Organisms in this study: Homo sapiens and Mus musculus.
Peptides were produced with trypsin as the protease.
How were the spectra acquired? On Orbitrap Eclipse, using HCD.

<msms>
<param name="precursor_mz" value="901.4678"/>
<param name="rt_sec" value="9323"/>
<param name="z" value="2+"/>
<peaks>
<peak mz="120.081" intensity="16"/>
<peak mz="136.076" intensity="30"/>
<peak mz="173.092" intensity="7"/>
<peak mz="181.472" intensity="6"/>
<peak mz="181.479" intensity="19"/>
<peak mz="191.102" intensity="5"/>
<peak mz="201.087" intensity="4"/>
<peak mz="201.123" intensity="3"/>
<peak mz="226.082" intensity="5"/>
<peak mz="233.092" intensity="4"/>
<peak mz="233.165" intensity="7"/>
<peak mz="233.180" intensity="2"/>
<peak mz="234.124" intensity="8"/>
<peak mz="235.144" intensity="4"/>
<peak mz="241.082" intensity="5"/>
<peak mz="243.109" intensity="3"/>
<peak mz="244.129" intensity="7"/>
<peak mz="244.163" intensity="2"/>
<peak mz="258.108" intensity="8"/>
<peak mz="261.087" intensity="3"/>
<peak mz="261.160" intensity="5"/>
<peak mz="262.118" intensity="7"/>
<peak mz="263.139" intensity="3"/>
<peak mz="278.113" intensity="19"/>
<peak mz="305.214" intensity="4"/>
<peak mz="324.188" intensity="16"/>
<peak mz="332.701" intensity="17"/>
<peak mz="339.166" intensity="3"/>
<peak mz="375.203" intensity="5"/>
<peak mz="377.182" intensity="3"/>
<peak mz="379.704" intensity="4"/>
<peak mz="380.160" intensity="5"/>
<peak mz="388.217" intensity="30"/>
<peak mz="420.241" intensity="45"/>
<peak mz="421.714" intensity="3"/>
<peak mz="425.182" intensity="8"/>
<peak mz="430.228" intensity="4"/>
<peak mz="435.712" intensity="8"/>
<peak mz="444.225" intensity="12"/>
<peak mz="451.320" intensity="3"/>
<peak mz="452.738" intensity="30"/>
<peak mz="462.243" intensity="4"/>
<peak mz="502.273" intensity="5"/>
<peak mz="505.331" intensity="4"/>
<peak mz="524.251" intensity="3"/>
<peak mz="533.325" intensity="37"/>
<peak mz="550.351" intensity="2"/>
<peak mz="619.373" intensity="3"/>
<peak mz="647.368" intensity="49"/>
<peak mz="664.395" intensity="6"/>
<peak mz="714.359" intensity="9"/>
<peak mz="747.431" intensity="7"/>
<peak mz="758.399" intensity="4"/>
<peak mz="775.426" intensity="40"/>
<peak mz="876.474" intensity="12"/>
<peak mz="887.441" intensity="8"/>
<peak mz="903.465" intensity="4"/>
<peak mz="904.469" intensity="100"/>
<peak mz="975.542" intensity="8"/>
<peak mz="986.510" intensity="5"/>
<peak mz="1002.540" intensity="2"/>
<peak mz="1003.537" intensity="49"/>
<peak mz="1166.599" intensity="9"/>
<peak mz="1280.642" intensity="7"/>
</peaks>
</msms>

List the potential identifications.
  (+304.21)-DINQEVYNFLATA: 99%

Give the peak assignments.
y2 (191.102) | b1 (420.241) | b2 (533.325) | b3 (647.368) | b4 (775.426) | b5 (904.469) | b6 (1003.537) | b7 (1166.599) | b8 (1280.642) | y2-H2O (173.092) | y3-H2O (244.129) | b4-NH3 (758.399) | b5-NH3 (887.441) | b6-NH3 (986.510) | a2 (505.331) | a3 (619.373) | a4 (747.431) | a5 (876.474) | a6 (975.542) | internal FL-CO (233.165) | internal NF-CO (234.124) | internal VY-CO (235.144) | internal NQ (243.109) | internal QE (258.108) | internal FL (261.160) | internal NF (262.118) | internal VY (263.139) | internal YN (278.113) | internal NFL (375.203) | internal VYN (377.182) | internal YNF (425.182) | internal VYNF (524.251) | F immonium (120.081) | Y immonium (136.076) | cleaved tag (305.214)

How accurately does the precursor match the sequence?
The computed m/z is 901.4682; the error is therefore -0.5 ppm.